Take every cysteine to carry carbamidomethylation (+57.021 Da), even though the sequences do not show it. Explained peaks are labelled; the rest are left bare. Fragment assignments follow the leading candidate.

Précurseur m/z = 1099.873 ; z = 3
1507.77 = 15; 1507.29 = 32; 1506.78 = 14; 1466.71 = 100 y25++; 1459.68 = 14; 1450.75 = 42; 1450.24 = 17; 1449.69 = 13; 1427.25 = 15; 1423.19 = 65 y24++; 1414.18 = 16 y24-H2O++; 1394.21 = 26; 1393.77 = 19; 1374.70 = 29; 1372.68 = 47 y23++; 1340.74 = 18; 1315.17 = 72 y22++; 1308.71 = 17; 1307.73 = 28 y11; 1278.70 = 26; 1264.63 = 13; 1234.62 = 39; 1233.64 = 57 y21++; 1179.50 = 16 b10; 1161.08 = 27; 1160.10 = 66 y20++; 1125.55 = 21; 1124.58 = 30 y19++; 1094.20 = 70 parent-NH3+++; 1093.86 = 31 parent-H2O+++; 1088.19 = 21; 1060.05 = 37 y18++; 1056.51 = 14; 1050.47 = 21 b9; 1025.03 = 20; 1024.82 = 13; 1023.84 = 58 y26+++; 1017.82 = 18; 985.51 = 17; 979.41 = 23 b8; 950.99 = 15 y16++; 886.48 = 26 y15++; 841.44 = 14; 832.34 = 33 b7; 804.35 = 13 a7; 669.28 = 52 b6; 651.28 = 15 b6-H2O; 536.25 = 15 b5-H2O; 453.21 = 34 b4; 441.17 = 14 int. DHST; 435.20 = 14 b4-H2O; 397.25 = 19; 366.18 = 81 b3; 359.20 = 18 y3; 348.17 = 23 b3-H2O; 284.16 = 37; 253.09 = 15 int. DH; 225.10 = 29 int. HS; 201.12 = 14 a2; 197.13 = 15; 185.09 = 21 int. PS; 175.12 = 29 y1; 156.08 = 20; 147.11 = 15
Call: LDHSTDYFAEAFEHNGRPYSLLVYIPSR, high
Theoretical neutral mass: 3296.5891 Da | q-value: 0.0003 | Organism: Rattus norvegicus | Order not fixed by the main ion series: L1-D2, A11-F12, H14-R17, P18-I25, P26-S27

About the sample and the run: Material from Rattus norvegicus was analysed. Recorded for this sample: strain: Sprague-Dawley; material: liver; treatment: none (standard diet alone); dose: 0 mg/kg body weight; medium: standard diet; time: 12 weeks. The protein sample was treated with trypsin for digestion. Setup: Q Exactive, HCD.